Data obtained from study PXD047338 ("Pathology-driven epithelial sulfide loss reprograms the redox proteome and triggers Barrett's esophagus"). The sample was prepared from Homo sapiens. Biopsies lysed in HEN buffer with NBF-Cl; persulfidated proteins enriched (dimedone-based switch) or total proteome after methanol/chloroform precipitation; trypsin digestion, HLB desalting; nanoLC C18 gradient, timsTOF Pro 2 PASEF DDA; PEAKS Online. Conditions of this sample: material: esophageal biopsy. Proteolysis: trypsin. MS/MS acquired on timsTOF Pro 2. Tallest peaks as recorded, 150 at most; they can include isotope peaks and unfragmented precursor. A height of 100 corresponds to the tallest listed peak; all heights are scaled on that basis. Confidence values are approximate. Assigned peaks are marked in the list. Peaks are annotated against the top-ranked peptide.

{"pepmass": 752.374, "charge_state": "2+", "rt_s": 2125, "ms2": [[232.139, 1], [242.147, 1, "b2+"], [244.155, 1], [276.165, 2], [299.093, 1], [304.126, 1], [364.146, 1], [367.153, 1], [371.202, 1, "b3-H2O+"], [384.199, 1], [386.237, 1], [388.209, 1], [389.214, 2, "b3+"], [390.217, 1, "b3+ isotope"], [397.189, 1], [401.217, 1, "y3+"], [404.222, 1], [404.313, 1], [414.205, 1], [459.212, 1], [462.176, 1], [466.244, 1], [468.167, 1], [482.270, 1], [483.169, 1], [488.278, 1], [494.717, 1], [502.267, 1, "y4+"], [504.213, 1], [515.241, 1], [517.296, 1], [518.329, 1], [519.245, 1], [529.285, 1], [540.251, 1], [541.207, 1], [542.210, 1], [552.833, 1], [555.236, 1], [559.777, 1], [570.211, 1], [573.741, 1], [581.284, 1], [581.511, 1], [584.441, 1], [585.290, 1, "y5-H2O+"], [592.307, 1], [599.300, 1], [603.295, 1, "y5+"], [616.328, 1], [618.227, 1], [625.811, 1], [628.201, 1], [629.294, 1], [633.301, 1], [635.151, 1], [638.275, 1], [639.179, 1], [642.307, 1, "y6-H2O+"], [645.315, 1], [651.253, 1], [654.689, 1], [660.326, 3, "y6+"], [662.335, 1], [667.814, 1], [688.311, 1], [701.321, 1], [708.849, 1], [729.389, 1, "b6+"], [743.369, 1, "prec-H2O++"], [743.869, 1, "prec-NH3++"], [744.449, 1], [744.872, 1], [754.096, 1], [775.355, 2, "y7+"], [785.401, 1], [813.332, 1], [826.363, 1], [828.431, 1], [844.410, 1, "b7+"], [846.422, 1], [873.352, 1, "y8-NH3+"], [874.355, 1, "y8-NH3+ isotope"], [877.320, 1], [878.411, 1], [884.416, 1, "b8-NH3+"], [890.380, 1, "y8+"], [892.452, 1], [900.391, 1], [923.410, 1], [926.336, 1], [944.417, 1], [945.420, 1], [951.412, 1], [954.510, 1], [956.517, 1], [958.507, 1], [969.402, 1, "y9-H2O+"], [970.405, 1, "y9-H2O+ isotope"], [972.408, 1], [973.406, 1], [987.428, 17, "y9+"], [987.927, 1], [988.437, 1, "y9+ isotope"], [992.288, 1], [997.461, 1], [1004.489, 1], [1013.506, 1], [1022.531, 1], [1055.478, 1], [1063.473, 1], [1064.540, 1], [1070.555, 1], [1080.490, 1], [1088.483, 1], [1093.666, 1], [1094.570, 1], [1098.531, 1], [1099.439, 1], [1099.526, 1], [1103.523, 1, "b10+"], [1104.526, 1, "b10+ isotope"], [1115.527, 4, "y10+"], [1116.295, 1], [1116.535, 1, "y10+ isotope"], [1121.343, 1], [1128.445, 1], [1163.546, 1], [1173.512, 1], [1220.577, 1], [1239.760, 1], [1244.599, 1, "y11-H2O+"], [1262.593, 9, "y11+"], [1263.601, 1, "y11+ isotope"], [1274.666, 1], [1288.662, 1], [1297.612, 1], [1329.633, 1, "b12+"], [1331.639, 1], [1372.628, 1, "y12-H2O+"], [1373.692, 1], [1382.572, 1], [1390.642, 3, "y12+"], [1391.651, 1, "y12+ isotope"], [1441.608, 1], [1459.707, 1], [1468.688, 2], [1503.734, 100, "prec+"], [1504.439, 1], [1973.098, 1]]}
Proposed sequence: IQFKPDDGTTPER (prob. 0.99)
Modified residues: none
Explained intensity: 88%
Bond coverage: 11 of 12
Protein: Far upstream element-binding protein 1 (FUBP1, Q96AE4)
Position in protein: 309-321